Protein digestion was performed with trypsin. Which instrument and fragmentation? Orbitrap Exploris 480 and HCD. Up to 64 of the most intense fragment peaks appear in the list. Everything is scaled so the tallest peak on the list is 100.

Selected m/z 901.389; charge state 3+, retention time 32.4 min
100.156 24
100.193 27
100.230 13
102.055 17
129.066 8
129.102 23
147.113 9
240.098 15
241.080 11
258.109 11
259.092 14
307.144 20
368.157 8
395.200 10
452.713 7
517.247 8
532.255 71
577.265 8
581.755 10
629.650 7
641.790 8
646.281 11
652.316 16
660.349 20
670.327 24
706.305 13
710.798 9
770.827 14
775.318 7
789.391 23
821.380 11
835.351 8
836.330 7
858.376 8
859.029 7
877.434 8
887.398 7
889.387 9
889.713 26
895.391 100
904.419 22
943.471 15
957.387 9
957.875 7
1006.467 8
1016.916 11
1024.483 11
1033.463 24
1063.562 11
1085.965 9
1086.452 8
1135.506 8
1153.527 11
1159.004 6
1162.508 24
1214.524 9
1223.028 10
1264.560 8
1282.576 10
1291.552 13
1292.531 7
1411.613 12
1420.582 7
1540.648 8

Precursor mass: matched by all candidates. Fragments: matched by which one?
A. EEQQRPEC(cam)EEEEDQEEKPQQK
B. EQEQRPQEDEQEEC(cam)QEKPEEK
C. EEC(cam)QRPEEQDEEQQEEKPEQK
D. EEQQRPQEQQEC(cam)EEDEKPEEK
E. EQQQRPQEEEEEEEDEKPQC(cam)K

EQQQRPQEEEEEEEDEKPQC(cam)K, labeled E.

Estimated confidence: 0.99
What each peak is:
147.113,y1
307.144,y2
532.255,y4
660.349,y5
789.391,y6
395.200,y6++
904.419,y7
452.713,y7++
1033.463,y8
1162.508,y9
581.755,y9++
1291.552,y10
646.281,y10++
1420.582,y11
710.798,y11++
775.318,y12++
1016.916,y16++
1159.004,y18++
1223.028,y19++
858.376,y20+++
258.109,b2
670.327,b5
1024.483,b8
1153.527,b9
577.265,b9++
1282.576,b10
641.790,b10++
1411.613,b11
706.305,b11++
1540.648,b12
770.827,b12++
835.351,b13++
957.387,b15++
1085.965,b17++
129.102,y1-H2O
887.398,y7-NH3
1086.452,y17-NH3++
1214.524,y19-NH3++
240.098,b2-H2O
241.080,b2-NH3
368.157,b3-H2O
652.316,b5-H2O
877.434,b7-H2O
1006.467,b8-H2O
1135.506,b9-H2O
1264.560,b10-H2O
102.055,a1
895.391,p-H2O+++
259.092,internal-EE